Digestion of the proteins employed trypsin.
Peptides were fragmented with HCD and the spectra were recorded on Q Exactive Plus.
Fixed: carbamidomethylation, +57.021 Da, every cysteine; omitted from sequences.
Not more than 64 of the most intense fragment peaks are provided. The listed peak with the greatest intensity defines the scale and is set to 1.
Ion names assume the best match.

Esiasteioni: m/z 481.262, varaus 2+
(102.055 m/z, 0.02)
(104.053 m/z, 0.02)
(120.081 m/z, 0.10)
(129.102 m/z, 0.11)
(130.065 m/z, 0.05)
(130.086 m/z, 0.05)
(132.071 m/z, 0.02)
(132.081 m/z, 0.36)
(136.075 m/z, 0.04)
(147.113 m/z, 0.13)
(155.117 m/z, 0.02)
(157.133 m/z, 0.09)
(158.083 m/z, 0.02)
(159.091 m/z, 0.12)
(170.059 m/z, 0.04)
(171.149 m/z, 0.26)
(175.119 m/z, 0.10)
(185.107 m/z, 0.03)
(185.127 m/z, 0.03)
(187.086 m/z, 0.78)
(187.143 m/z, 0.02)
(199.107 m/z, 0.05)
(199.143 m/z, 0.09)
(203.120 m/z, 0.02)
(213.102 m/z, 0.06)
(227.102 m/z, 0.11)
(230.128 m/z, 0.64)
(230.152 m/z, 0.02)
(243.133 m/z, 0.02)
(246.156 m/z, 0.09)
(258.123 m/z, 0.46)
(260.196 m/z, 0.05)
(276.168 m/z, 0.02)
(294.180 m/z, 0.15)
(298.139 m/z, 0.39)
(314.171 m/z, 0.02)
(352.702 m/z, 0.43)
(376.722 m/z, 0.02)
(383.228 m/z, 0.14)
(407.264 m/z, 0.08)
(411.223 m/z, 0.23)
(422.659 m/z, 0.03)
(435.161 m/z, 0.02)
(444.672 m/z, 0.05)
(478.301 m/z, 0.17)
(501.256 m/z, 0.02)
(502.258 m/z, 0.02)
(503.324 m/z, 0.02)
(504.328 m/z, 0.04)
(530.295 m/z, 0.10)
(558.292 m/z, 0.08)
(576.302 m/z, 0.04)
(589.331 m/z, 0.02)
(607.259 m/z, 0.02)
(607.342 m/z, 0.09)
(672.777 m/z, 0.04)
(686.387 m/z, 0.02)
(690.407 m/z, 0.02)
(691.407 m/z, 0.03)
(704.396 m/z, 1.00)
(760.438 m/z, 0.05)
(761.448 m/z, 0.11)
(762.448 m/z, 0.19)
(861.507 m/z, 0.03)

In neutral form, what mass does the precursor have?
The expression (m/z − 1.00728) × 2 evaluates to 960.509 Da.

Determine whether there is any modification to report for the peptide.
The answer is no.

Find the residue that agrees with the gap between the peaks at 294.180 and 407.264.
Difference 113.084, in line with leucine or isoleucine (L/I) (residue mass 113.084).

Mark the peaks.
y1 +K 147.113 | y2 +F 294.180 | y3 +L 407.264 | y4 +A 478.301 | y5 +E 607.342 | y6 +P 704.396 | y6(2+) 352.702 | b2 +AW 258.123 | y1-H2O 129.102 | y1-NH3 130.086 | y2-H2O 276.168 | y5-H2O 589.331 | y6-H2O 686.387 | a2 230.128 | internal-AL-CO 157.133 | internal-AL 185.127 | internal-PE-CO 199.107 | internal-PE 227.102 | internal-PEA 298.139 | internal-EAL 314.171 | internal-PEAL 411.223 | internal-PEALF 558.292 | immonium E 102.055 | immonium F 120.081 | immonium W 159.091

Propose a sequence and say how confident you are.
{"AWPEALFK": "99%"}